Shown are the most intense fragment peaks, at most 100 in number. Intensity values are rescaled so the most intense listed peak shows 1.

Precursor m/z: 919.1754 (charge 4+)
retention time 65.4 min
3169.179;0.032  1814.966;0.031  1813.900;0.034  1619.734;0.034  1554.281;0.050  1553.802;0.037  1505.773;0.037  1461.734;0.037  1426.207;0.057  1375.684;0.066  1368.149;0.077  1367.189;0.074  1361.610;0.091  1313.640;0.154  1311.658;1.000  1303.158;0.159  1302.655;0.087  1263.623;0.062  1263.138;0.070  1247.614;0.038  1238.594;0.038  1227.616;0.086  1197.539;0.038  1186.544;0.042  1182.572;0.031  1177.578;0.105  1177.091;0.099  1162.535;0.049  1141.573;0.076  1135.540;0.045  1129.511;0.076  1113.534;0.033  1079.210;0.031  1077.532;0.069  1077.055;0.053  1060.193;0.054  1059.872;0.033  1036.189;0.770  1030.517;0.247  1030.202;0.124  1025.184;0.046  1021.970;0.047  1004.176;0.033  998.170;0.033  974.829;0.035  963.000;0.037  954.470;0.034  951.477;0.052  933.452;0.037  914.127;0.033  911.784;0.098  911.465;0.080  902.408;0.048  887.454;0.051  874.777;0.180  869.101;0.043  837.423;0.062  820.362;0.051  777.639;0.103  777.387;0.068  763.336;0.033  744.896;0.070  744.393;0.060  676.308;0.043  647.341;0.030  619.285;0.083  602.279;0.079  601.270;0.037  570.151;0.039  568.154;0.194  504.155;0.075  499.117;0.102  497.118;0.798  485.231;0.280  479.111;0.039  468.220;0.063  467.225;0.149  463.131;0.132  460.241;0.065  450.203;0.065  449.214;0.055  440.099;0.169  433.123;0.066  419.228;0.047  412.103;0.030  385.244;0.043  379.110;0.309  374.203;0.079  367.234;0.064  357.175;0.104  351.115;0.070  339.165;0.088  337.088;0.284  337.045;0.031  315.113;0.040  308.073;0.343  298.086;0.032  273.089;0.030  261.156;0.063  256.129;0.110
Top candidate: (+42.01)-M(+15.99)M(+15.99)CGAPSATQPATAETQHIADQVRSQLEEKENK
Assignment confidence: confident, 99%
PTMs: acetylation on the N-terminus, oxidation on M1 and oxidation on M2
Chemical formula: C149H245N45O57S3
Calculated mass: 3672.6818 Da
Mass error: -2.5 ppm
Bond coverage: 17 of 32
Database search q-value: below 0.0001
Protein match: Cystatin-B (CSTB, P04080)
Residues: 1-33
Neutral mass: 3672.672 Da
Order not fixed by the main ion series: M1-M2, P6-S7, T16-I19, A20-D21, Q22-E28, E29-E31, N32-K33
Interpreted peaks: 261.156 (y2) | 647.341 (y5) | 744.393 (y12^2+) | 837.423 (y14^2+) | 1077.055 (y18^2+) | 1141.573 (y19^2+) | 1177.091 (y20^2+) | 1227.616 (y21^2+) | 1263.138 (y22^2+) | 1311.658 (y23^2+) | 874.777 (y23^3+) | 1375.684 (y24^2+) | 1426.207 (y25^2+) | 1461.734 (y26^2+) | 974.829 (y26^3+) | 1553.802 (y28^2+) | 1036.189 (y28^3+) | 1059.872 (y29^3+) | 337.088 (b2) | 440.099 (b3) | 497.118 (b4) | 568.154 (b5) | 1302.655 (y23-H2O^2+) | 1303.158 (y23-NH3^2+) | 1367.189 (y24-NH3^2+) | 273.089 (b2-CH4SO) | 433.123 (b4-CH4SO) | 479.111 (b4-H2O) | 504.155 (b5-CH4SO) | 412.103 (a3) | 256.129 (internal APS) | 308.073 (internal M(+15.99)CG) | 357.175 (internal PSAT) | 379.110 (internal M(+15.99)CGA) | 744.896 (y12^2+ M+1)

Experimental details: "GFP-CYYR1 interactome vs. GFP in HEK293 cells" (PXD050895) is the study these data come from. The sample analysed here came from Homo sapiens. Sample conditions: strain: HEK293; material: cell lysate; extract: GFP-Trap affinity pull-down. Protein cleavage by trypsin. Which instrument and fragmentation? Q Exactive HF-X and HCD.